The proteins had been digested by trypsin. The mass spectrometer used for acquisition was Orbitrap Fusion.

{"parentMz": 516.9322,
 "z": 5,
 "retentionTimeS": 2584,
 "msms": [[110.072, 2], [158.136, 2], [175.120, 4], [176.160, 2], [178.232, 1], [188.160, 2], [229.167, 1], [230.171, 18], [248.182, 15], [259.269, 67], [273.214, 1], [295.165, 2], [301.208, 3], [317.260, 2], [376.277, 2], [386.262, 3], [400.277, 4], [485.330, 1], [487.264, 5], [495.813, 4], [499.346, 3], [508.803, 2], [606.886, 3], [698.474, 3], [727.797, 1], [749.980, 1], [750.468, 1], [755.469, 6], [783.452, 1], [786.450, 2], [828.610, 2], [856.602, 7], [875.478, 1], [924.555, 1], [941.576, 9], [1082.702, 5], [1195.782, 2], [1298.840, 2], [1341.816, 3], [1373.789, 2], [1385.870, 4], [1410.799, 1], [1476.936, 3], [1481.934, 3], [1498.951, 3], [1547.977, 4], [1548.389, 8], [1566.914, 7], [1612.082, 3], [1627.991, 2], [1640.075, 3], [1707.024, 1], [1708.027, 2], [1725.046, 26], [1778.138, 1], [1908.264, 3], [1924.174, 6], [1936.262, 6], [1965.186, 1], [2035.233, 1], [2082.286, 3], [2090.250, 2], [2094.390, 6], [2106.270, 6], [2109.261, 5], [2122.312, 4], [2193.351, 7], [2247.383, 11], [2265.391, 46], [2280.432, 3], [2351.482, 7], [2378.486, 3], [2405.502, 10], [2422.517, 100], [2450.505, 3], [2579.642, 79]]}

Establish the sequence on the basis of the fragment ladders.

Precursor: m/z 516.9322; charge: 5+; neutral mass: 2579.625 Da.

y ions, from the C-terminus, starting at water plus a proton (19.018):
y1 175.120: +156.102 = R
y? 487.264: +312.144 = a stretch of undetermined residues
y? 941.576: +454.312 = a gap that may be K(+229.16) + P (this step gives no order)
y? 1298.840: +357.264 = K(+229.16)
y? 1385.870: +87.030 = S
y? 1498.951: +113.081 = L/I
y? 1627.991: +129.040 = E
y? 1725.046: +97.055 = P
y? 2280.432: +555.386 = a stretch of undetermined residues
The whole peptide (MH+) lies 300.20 above the last y ion, matching A with the terminal +229.16

Starting from a proton (1.007), the b series reads from the N-terminus:
b1 301.208: +300.201 = A with the terminal +229.16
b2 400.277: +99.069 = V
b3 499.346: +99.069 = V
b4 856.602: +357.256 = K(+229.16)
b6 1082.702: +226.100 = a gap that may be E + P (this step gives no order)
b7 1195.782: +113.080 = L/I
b9 1640.075: +444.293 = a gap that may be K(+229.16) + S (this step gives no order)
b11 2094.390: +454.315 = a gap that may be K(+229.16) + P (this step gives no order)

Sequence with mass gaps: [TMT6plex]-AVVK[TMT6plex]PELSK[TMT6plex]<gap 454.315><gap 312.144>R. I and L are not distinguished.

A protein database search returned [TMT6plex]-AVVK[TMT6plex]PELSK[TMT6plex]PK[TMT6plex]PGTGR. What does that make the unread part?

454.315 Da is PK[TMT6plex], whose residues add up to 454.311.
312.144 Da is PGTG, whose residues add up to 312.143.
Calculated mass 2579.630 Da; observed 2579.625 Da.

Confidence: 99%
Peak assignments: 175.120 (y1), 230.171 (cleaved tag), 273.214 (a1), 301.208 (b1), 400.277 (b2), 487.264 (y5), 499.346 (b3), 727.797 (y14³⁺), 749.980 (y10²⁺), 828.610 (a4), 856.602 (b4), 924.555 (y7-NH3), 941.576 (y7), 1082.702 (b6), 1195.782 (b7), 1298.840 (y8), 1385.870 (y9), 1481.934 (y10-NH3), 1498.951 (y10), 1612.082 (a9), 1627.991 (y11), 1640.075 (b9), 1707.024 (y12-H2O), 1708.027 (y12-NH3), 1725.046 (y12), 2094.390 (b11), 2280.432 (y15)